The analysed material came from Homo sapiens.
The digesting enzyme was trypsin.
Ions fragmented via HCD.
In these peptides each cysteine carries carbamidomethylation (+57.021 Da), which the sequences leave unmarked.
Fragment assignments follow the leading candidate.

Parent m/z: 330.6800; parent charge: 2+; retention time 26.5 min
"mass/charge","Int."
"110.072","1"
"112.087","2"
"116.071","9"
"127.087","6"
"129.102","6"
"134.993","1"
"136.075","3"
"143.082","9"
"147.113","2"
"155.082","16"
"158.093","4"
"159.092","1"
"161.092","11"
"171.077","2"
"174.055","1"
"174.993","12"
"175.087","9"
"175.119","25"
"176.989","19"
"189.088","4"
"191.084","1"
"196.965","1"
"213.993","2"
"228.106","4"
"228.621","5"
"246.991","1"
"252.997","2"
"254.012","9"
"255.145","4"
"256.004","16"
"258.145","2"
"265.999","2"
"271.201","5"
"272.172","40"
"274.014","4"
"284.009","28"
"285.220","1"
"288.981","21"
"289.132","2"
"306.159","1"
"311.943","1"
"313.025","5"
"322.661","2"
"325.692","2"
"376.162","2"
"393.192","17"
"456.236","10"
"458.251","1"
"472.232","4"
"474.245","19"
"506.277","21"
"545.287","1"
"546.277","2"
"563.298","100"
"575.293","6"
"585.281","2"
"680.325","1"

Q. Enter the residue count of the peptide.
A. A total of 6 residues.

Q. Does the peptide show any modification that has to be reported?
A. Negative.

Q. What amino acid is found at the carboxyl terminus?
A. Arginine (R)

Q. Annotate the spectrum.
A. 175.119 is y1 +R; 306.159 is y2 +M; 393.192 is y3 +S; 506.277 is y4 +L; 563.298 is y5 +G; 155.082 is b2 +PG; 158.093 is y1-NH3; 289.132 is y2-NH3; 376.162 is y3-NH3; 545.287 is y5-H2O; 546.277 is y5-NH3; 127.087 is a2; 258.145 is int GLS; 112.087 is immonium R-NH3

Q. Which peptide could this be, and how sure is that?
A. PGLSMR
Match probability: 0.99

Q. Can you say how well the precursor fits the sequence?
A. The theoretical value, m/z 330.6785, yields a relative error of +4.5 ppm.

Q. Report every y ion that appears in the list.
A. y1, y2, y3, y4 and y5.

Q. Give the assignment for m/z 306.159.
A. The peak at m/z 306.159 is y2: the last 2 residues (MR), charge 1+.